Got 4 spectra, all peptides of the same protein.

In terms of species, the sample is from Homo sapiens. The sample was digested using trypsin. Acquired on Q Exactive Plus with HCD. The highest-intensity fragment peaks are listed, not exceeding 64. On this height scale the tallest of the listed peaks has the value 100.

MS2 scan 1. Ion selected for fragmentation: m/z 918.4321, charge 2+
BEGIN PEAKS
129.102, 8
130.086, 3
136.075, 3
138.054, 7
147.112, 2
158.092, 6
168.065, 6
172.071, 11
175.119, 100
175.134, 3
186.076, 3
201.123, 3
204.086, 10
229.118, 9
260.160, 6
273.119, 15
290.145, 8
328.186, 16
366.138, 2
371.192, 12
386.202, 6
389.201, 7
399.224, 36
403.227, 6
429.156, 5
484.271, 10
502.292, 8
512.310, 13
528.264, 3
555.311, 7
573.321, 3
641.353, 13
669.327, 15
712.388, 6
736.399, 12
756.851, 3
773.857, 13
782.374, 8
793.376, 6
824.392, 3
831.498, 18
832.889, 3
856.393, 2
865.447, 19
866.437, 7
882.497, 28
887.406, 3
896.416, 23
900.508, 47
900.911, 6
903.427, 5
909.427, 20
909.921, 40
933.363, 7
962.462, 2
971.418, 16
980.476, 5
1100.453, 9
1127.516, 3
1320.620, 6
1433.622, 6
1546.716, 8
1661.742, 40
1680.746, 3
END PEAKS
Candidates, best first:
- GNTPESNRDESFVIDR (very strong)
Peak annotations:
175.119  y1
290.145  y2
403.227  y3
502.292  y4
736.399  y6
865.447  y7
980.476  y8
669.327  y11^2
782.374  y13^2
832.889  y14^2
172.071  b2
273.119  b3
856.393  b8
971.418  b9
1100.453  b10
1433.622  b13
1546.716  b14
773.857  b14^2
1661.742  b15
158.092  y1-NH3
386.202  y3-NH3
962.462  y8-H2O
1320.620  y11-NH3
824.392  y14-NH3^2
909.427  precursor-H2O^2
909.921  precursor-NH3^2
201.123  int ID-CO
229.118  int ID
328.186  int VID

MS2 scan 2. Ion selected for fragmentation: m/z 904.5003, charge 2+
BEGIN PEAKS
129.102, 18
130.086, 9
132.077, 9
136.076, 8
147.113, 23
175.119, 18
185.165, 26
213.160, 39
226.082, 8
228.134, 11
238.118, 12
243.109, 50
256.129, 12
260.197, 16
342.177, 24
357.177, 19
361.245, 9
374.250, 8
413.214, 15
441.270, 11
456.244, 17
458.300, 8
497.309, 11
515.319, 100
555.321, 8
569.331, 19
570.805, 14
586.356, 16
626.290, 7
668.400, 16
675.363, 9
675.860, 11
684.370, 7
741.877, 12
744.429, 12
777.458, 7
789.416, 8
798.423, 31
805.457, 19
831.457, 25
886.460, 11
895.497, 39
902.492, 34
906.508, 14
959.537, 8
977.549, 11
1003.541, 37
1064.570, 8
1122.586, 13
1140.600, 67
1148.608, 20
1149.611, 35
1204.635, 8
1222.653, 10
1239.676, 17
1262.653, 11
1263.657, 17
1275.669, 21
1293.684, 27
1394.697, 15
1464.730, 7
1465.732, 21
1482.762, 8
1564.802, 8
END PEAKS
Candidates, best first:
- LVLDQVHTASGTAPGTLK (very strong)
Peak annotations:
147.113  y1
260.197  y2
361.245  y3
515.319  y5
586.356  y6
744.429  y8
831.457  y9
902.492  y10
1003.541  y11
1140.600  y12
570.805  y12^2
1239.676  y13
684.370  y14^2
1482.762  y15
741.877  y15^2
798.423  y16^2
213.160  b2
441.270  b4
569.331  b5
668.400  b6
805.457  b7
906.508  b8
977.549  b9
1064.570  b10
1222.653  b12
1293.684  b13
129.102  y1-H2O
130.086  y1-NH3
497.309  y5-H2O
1122.586  y12-H2O
675.363  y14-H2O^2
675.860  y14-NH3^2
1464.730  y15-H2O
1465.732  y15-NH3
789.416  y16-H2O^2
959.537  b9-H2O
1204.635  b12-H2O
1275.669  b13-H2O
185.165  a2
777.458  a7
895.497  precursor-H2O^2
228.134  int QV
238.118  int PGT-H2O
256.129  int PGT
357.177  int LDQ
456.244  int VLDQ

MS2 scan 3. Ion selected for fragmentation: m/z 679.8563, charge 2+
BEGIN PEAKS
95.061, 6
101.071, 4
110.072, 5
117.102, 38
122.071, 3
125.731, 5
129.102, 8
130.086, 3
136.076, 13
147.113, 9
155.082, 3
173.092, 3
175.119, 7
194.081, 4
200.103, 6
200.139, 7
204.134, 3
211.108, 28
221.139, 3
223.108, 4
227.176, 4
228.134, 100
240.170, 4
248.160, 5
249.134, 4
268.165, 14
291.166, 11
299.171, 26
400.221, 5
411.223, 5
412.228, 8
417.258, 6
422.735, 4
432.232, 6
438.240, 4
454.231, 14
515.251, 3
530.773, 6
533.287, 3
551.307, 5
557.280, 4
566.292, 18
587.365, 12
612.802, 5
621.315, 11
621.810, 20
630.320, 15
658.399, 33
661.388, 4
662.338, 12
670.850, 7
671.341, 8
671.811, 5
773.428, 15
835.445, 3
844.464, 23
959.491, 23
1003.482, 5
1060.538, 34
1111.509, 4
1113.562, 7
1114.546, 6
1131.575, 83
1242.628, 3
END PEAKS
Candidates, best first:
- VQATDADAGLNRK (very strong)
Peak annotations:
147.113  y1
417.258  y3
587.365  y5
658.399  y6
773.428  y7
844.464  y8
422.735  y8^2
959.491  y9
1060.538  y10
530.773  y10^2
1131.575  y11
566.292  y11^2
630.320  y12^2
228.134  b2
299.171  b3
400.221  b4
515.251  b5
129.102  y1-H2O
130.086  y1-NH3
1113.562  y11-H2O
1114.546  y11-NH3
621.315  y12-H2O^2
621.810  y12-NH3^2
211.108  b2-NH3
200.139  a2
670.850  precursor-H2O^2
671.341  precursor-NH3^2
155.082  int AT-H2O
173.092  int AT
200.103  int QA
101.071  imm. Q

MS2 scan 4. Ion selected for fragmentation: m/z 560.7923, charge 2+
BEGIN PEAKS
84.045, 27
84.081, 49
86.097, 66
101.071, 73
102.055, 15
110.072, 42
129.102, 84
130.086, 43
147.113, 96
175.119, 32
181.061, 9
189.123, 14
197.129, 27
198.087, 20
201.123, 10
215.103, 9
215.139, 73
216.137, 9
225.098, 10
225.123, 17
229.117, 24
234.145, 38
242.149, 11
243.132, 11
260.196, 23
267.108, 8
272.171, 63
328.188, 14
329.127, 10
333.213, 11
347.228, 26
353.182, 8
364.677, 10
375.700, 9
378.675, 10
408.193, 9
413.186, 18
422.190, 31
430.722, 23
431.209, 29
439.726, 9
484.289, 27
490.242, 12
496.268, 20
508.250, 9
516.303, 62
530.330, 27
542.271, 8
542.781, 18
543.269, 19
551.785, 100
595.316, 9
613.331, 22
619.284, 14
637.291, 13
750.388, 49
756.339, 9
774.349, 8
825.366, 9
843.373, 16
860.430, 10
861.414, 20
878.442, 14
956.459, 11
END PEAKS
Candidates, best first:
- ELQHEHSLK (very strong)
Peak annotations:
147.113  y1
260.196  y2
347.228  y3
484.289  y4
613.331  y5
750.388  y6
375.700  y6^2
878.442  y7
439.726  y7^2
496.268  y8^2
243.132  b2
508.250  b4
637.291  b5
774.349  b6
129.102  y1-H2O
130.086  y1-NH3
595.316  y5-H2O
860.430  y7-H2O
861.414  y7-NH3
430.722  y7-H2O^2
431.209  y7-NH3^2
225.123  b2-H2O
353.182  b3-H2O
490.242  b4-H2O
619.284  b5-H2O
756.339  b6-H2O
378.675  b6-H2O^2
843.373  b7-H2O
422.190  b7-H2O^2
956.459  b8-H2O
102.055  a1
215.139  a2
551.785  precursor-H2O^2
201.123  int SL
225.098  int HS
242.149  int LQ
267.108  int HE
84.045  imm. E-H2O
84.081  imm. K-NH3
86.097  imm. L/I
101.071  imm. Q
110.072  imm. H

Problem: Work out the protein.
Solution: Protocadherin Fat 1 (FAT1, Q14517).